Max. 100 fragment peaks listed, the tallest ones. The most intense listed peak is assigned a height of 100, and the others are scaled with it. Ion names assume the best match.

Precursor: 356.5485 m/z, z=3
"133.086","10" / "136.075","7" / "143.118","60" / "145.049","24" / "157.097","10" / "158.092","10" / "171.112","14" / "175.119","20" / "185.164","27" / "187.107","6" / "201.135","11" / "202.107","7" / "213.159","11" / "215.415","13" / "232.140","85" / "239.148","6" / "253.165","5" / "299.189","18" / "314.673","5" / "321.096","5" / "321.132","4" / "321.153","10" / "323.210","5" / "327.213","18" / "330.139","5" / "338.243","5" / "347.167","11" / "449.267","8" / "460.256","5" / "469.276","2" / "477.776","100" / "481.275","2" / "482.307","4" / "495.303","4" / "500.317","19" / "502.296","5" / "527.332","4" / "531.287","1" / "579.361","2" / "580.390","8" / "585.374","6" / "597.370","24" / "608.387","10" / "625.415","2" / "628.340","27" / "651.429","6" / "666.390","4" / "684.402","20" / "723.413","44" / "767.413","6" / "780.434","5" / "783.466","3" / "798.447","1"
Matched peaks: 175.12 = y1 +R, 232.14 = y2 +G, 347.17 = y3 +D, 531.29 = y5 +AI, 628.34 = y6 +P, 314.67 = y6++, 449.27 = y8++ +IR, 477.78 = y9++ +G, 171.11 = b2 +IG, 608.39 = b6, 158.09 = y1-NH3, 330.14 = y3-NH3, 767.41 = y7-NH3, 143.12 = a2, 580.39 = a6, 327.21 = int GIR
Leading candidate: IGIRPAIDGR
Match confidence: 0.99
Modified residues: none
Chemical formula: C46H82N16O13
Calculated monoisotopic mass: 1066.6247 Da
Mass error: -1.0 ppm
Intensity explained: 53%
Bonds covered: 8 of 9
Observed mass: 1066.624 Da
Order not fixed by the main ion series: I3-R4

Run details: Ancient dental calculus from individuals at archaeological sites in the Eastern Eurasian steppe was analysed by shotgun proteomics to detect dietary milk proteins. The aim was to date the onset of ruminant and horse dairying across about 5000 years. Experimental condition: organism: Homo sapiens (ancient); material: dental calculus; extract: demineralized, SP3 protein extraction. The enzyme used for digestion was trypsin. Instrument | Q Exactive.